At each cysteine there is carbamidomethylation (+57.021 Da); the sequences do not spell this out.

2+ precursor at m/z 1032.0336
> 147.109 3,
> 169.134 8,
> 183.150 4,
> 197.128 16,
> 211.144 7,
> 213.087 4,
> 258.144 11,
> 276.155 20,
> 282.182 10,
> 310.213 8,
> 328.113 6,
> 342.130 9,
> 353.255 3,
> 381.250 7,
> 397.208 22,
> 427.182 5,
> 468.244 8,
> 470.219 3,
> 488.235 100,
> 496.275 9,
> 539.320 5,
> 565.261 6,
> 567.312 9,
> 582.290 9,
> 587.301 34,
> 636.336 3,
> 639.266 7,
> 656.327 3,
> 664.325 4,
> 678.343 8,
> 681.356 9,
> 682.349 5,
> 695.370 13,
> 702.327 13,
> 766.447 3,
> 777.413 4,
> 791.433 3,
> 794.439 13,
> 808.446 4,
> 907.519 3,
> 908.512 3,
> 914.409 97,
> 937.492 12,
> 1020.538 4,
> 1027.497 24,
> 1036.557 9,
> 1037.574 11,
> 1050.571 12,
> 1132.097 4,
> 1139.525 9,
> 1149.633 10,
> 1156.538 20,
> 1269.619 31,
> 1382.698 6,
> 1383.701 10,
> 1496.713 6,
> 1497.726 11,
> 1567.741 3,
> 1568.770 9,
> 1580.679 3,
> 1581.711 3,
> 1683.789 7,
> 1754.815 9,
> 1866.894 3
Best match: VPLADANLLEIPDDVPDEK [very strong, 99%]
Theoretical neutral mass: 2062.0470 Da; Precursor error: +2.7 ppm; Intensity explained: 80%; Protein: Alcohol dehydrogenase-like N-terminal domain-containing protein (SMACR_05859, A0A8S8ZFX1); Residues: 183-201; Residues whose order the peaks leave open: V1-P2, P12-D13, P16-D17, E18-K19
Ion assignments:
> 147.109 3 [none],
> 169.134 8 [a2],
> 183.150 4 [int PL-CO],
> 197.128 16 [b2],
> 211.144 7 [int PL],
> 213.087 4 [int PD],
> 258.144 11 [y2-H2O],
> 276.155 20 [y2],
> 282.182 10 [int PLA],
> 310.213 8 [b3],
> 328.113 6 [int PDD],
> 342.130 9 [int PDE],
> 353.255 3 [a4],
> 381.250 7 [b4],
> 397.208 22 [int PLAD],
> 427.182 5 [int PDDV],
> 468.244 8 [int PLADA],
> 470.219 3 [y4-H2O],
> 488.235 100 [y4],
> 496.275 9 [b5],
> 539.320 5 [a6],
> 565.261 6 [none],
> 567.312 9 [b6],
> 582.290 9 [int PLADAN],
> 587.301 34 [y5],
> 636.336 3 [none],
> 639.266 7 [int PDDVPD],
> 656.327 3 [none],
> 664.325 4 [b7-NH3],
> 678.343 8 [none],
> 681.356 9 [b7],
> 682.349 5 [none],
> 695.370 13 [none],
> 702.327 13 [y6],
> 766.447 3 [a8],
> 777.413 4 [b8-NH3],
> 791.433 3 [none],
> 794.439 13 [b8],
> 808.446 4 [none],
> 907.519 3 [b9],
> 908.512 3 [none],
> 914.409 97 [y8],
> 937.492 12 [none],
> 1020.538 4 [none],
> 1027.497 24 [y9],
> 1036.557 9 [b10],
> 1037.574 11 [none],
> 1050.571 12 [none],
> 1132.097 4 [none],
> 1139.525 9 [y10-NH3],
> 1149.633 10 [b11],
> 1156.538 20 [y10],
> 1269.619 31 [y11],
> 1382.698 6 [y12],
> 1383.701 10 [y12 M+1],
> 1496.713 6 [none],
> 1497.726 11 [none],
> 1567.741 3 [none],
> 1568.770 9 [none],
> 1580.679 3 [none],
> 1581.711 3 [none],
> 1683.789 7 [none],
> 1754.815 9 [none],
> 1866.894 3 [none]

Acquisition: The sample material stems from Sordaria macrospora. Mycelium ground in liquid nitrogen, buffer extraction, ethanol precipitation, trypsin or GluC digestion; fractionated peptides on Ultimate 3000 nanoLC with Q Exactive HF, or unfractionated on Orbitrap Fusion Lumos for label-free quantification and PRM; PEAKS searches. Experimental condition: strain: R19027 (wild type); genotype: wild type; genome: PRJNA391581; material: mycelium; time: 7 days; medium: BMM liquid medium; method: trypsin digestion, pH 8. Protease: trypsin.